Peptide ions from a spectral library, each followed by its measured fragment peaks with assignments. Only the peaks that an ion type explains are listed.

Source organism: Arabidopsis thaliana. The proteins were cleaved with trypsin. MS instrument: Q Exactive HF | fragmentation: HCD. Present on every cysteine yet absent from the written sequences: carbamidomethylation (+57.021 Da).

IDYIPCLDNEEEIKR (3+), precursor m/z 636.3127
- 136.076 [67] (immonium Y)
- 175.119 [12] (y1)
- 201.123 [14] (a2)
- 229.118 [28] (b2)
- 230.096 [9] (internal PC-CO)
- 249.160 [16] (internal YI-CO)
- 251.102 [5] (internal DY-CO)
- 258.090 [22] (internal PC)
- 277.153 [3] (internal YI)
- 279.098 [9] (internal DY)
- 303.213 [4] (y2)
- 364.186 [3] (a3)
- 371.174 [6] (internal IPC)
- 389.147 [2] (internal CLD)
- 392.181 [46] (b3)
- 416.298 [4] (y3)
- 477.270 [6] (a4)
- 486.201 [8] (internal PCLD)
- 505.267 [2] (b4)
- 545.340 [4] (y4)
- 573.294 [2] (y9++)
- 653.308 [9] (y10++)
- 674.387 [4] (y5)
- 692.826 [2] (y11-H2O++)
- 693.324 [7] (y11-NH3++)
- 701.835 [100] (y11++)
- 729.285 [1] (internal PCLDNE)
- 758.374 [7] (y12++)
- 803.426 [2] (y6)
- 917.467 [8] (y7)
- 1032.496 [11] (y8)
- 1145.579 [14] (y9)
- 1305.609 [5] (y10)
- 1402.662 [8] (y11)
Certainty: confident, 99%

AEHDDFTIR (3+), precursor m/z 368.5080
- 110.072 [42] (immonium H)
- 120.081 [82] (immonium F)
- 158.093 [5] (y1-NH3)
- 173.093 [11] (a2)
- 175.119 [54] (y1)
- 187.144 [5] (internal TI-CO)
- 215.140 [6] (internal TI)
- 249.098 [14] (internal EH-H2O)
- 253.093 [12] (internal HD)
- 267.109 [13] (internal EH)
- 271.176 [4] (y2-NH3)
- 284.606 [4] (b5++)
- 288.204 [73] (y2)
- 338.147 [7] (b3)
- 371.240 [5] (y3-H2O)
- 389.251 [100] (y3)
- 443.218 [6] (y7-H2O++)
- 453.176 [5] (b4)
- 536.323 [7] (y4)
- 568.199 [31] (b5)
- 715.272 [5] (b6)
- 748.368 [3] (y6-H2O)
- 766.376 [6] (y6)
Certainty: confident, 99%

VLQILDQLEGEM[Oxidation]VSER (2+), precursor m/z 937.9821
- 101.071 [28] (immonium Q)
- 175.119 [11] (y1)
- 185.164 [19] (a2)
- 213.160 [22] (b2)
- 214.155 [12] (internal LQ-CO)
- 227.175 [5] (internal IL)
- 229.118 [4] (internal LD)
- 242.150 [28] (internal LQ)
- 304.161 [4] (y2)
- 341.219 [100] (b3)
- 355.233 [13] (internal LQI)
- 357.178 [8] (internal LDQ)
- 391.194 [21] (y3)
- 426.308 [8] (a4)
- 454.303 [35] (b4)
- 470.258 [12] (internal QILD)
- 567.390 [10] (b5)
- 637.295 [4] (y5)
- 682.411 [9] (b6)
- 759.362 [10] (y13-NH3++)
- 810.469 [5] (b7)
- 822.900 [4] (y14-H2O++)
- 823.364 [40] (y7)
- 888.407 [5] (y8-CH4SO)
- 952.404 [30] (y8)
- 1001.483 [4] (y9-CH4SO)
- 1065.494 [23] (y9)
- 1129.555 [5] (y10-CH4SO)
- 1193.551 [16] (y10)
- 1244.578 [14] (y11-CH4SO)
- 1308.572 [46] (y11)
- 1357.659 [11] (y12-CH4SO)
- 1421.651 [29] (y12)
- 1534.730 [13] (y13)
Certainty: confident, 99%

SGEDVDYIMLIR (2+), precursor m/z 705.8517
- 102.055 [18] (immonium E)
- 117.066 [4] (a2)
- 136.076 [30] (immonium Y)
- 145.061 [18] (b2)
- 159.076 [16] (internal GE-CO)
- 175.119 [26] (y1)
- 187.071 [38] (internal GE)
- 187.107 [13] (internal DV-CO)
- 215.103 [4] (internal DV)
- 245.077 [15] (internal ED)
- 246.107 [4] (a3)
- 256.092 [4] (b3-H2O)
- 274.102 [21] (b3)
- 288.203 [16] (y2)
- 302.098 [14] (internal GED)
- 371.118 [11] (b4-H2O)
- 389.130 [47] (b4)
- 401.289 [11] (y3)
- 460.207 [17] (a5)
- 470.189 [3] (b5-H2O)
- 488.200 [10] (b5)
- 532.326 [40] (y4)
- 645.412 [28] (y5)
- 748.279 [3] (b7-H2O)
- 808.478 [36] (y6)
- 923.502 [100] (y7)
- 1022.572 [20] (y8)
- 1137.606 [31] (y9)
Certainty: confident, 99%